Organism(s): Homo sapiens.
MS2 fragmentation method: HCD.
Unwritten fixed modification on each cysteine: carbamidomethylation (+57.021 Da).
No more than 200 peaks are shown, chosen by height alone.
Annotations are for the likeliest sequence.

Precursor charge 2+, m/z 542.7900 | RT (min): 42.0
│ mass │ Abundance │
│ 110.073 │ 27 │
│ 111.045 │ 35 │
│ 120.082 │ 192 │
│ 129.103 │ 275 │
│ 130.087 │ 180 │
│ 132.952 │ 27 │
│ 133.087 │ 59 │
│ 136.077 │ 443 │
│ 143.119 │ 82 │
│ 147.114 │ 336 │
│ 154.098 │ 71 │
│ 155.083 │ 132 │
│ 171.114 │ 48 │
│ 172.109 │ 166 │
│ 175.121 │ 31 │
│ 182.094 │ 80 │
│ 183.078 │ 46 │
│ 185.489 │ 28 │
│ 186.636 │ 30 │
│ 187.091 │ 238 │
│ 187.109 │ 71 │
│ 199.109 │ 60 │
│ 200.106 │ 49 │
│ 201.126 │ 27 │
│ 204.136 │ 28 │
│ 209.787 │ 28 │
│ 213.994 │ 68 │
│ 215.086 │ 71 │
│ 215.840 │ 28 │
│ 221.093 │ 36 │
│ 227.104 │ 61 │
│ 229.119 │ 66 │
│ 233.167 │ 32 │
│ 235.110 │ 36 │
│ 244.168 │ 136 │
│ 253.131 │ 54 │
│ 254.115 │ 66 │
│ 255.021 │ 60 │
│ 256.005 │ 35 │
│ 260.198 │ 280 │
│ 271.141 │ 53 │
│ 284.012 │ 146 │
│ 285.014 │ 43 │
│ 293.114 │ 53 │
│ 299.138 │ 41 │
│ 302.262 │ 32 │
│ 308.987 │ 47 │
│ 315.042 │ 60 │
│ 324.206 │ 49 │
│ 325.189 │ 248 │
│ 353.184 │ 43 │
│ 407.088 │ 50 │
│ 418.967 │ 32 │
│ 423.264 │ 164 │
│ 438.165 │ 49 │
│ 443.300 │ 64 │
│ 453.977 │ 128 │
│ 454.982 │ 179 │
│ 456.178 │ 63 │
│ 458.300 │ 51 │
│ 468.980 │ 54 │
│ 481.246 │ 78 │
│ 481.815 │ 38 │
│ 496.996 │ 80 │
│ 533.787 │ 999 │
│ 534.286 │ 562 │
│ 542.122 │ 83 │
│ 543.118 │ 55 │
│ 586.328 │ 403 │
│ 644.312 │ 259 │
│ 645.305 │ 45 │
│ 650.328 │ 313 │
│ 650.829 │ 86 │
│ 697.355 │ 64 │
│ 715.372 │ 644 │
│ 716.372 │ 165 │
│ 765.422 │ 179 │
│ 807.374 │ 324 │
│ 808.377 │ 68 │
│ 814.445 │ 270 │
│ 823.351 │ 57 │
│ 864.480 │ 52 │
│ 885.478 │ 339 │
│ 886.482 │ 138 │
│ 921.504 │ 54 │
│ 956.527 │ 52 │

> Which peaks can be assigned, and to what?
129.10 (y1-H2O), 130.09 (y1-NH3), 136.08 (imm Y), 143.12 (internal AV-CO), 147.11 (y1), 171.11 (internal AV), 172.11 (a2), 182.09 (b2-H2O), 183.08 (b2-NH3), 200.11 (b2), 201.13 (internal VE-CO), 229.12 (internal VE), 253.13 (b3-H2O), 254.12 (b3-NH3), 260.20 (y2), 271.14 (b3), 293.11 (internal EY), 353.18 (b4-NH3), 423.26 (y3), 456.18 (internal EYY), 481.25 (b5-H2O), 533.79 (prec-H2O(2+)), 534.29 (prec-H2O(2+) M+1), 586.33 (y4), 644.31 (b6-H2O), 697.36 (y5-H2O), 715.37 (y5), 716.37 (y5 M+1), 807.37 (b7-H2O), 808.38 (b7-H2O M+1), 814.45 (y6), 885.48 (y7), 886.48 (y7 M+1)

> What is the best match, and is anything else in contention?
QAAVEYYIK
ID confidence: 99%

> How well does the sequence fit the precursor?
Calculation gives m/z 542.7873, hence an error of +5.0 ppm.

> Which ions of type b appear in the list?
b2 and b3.

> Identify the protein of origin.
Transmembrane protein 201 (TMEM201, Q5SNT2), residues 168 to 176.